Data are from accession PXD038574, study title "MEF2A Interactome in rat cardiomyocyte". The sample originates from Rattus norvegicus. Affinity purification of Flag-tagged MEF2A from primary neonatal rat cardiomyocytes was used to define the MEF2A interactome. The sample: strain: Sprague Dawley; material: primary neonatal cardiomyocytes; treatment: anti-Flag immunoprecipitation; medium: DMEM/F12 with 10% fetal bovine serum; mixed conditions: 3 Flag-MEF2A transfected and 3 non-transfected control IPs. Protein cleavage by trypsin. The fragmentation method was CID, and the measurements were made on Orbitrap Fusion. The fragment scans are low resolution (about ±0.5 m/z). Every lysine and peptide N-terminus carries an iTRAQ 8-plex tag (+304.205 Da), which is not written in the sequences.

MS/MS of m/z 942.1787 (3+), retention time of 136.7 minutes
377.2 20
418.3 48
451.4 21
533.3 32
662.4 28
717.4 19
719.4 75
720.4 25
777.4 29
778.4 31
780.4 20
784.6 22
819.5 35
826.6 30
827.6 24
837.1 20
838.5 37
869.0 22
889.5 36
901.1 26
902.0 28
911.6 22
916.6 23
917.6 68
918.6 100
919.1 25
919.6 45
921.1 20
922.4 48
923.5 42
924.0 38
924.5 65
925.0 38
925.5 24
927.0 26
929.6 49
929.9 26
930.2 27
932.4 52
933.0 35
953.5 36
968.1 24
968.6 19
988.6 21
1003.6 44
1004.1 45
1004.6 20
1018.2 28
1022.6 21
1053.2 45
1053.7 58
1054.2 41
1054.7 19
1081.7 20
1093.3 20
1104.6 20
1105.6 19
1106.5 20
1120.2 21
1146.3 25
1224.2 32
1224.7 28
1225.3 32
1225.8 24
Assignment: LPPLPVTPGM(ox)EGAGVVVAVGEGVSDR isolated at M+1
Chance of being right: 0.90
Mods: oxidation on M10
Formula: C117[13C]7H207N32[15N]O39S
Explained intensity: 32%
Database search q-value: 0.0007
Source protein: Synaptic vesicle membrane protein VAT-1 homolog (Vat1, Q3MIE4)
Residues: 114-139
Organism: Rattus norvegicus
Residues the ladder does not order: L4-T7, P8-G14, G22-V23, S24-R26
Explained peaks:
* 377.2 = y(3)
* 533.3 = y(5)
* 662.4 = y(6)
* 719.4 = y(7)
* 889.5 = y(9)
* 988.6 = y(10)
* 1106.5 = y(23)^2+
* 418.3 = b(1)
* 1022.6 = b(7)
* 819.5 = b(14)^2+
* 869.0 = b(15)^2+
* 918.6 = b(16)^2+
* 968.1 = b(17)^2+
* 1003.6 = b(18)^2+
* 1053.2 = b(19)^2+
* 1081.7 = b(20)^2+
* 1224.2 = b(23)^2+
* 1146.3 = b(21)^2+ or y(24)-18^2+
* 720.4 = y(7) isotope